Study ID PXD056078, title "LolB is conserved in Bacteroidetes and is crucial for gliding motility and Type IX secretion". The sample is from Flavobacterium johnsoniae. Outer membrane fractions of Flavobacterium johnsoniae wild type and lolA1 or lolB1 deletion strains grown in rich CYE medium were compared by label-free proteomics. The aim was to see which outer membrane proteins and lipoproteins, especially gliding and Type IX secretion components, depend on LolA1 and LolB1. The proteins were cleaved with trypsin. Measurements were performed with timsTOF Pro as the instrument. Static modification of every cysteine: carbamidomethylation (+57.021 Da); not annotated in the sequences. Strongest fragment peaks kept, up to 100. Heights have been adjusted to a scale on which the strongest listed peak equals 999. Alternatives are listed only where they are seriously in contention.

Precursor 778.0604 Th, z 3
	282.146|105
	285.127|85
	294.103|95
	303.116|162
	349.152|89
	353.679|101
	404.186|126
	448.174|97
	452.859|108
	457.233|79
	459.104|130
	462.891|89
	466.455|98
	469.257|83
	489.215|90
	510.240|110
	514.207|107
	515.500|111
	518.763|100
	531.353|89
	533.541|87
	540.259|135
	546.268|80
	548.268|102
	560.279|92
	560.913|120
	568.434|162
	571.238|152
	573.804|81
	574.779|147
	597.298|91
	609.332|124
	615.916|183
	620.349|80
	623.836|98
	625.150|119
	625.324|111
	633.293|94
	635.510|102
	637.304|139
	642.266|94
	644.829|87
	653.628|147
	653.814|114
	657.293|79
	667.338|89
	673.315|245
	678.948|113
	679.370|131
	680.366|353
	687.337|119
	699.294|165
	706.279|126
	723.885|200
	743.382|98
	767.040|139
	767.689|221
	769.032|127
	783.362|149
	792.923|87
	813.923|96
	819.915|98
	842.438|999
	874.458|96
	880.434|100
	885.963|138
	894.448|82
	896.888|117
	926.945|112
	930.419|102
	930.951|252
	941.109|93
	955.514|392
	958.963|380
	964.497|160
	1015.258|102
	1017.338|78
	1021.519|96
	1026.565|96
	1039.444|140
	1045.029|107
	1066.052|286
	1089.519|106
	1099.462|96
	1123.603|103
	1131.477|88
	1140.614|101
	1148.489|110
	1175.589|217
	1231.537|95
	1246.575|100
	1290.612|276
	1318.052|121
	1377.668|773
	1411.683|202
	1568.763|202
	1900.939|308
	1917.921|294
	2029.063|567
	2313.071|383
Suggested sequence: SNTLEYKENINALYAQYGLK
Match confidence: 90%
Modifications: none; Chemical formula: C105H162N26O34; Calculated mass: 2331.1747 Da; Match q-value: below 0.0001; Protein: Outer membrane receptor for ferrienterochelin and colicins (SAMN05444388_102341, A0A1M5J1B1); Position in protein: 471-490; Observed mass: 2331.159 Da; Residues the ladder does not order: S1-N2, T3-N9, A15-Q16, Y17-K20
Ions assigned: 349.152 = int. QYG, 540.259 = b9²⁺, 653.814 = b11²⁺, 679.370 = y6, 842.438 = y7, 885.963 = y15-NH3²⁺, 926.945 = b16²⁺, 955.514 = y8, 1026.565 = y9, 1066.052 = y18²⁺, 1140.614 = y10, 1377.668 = b12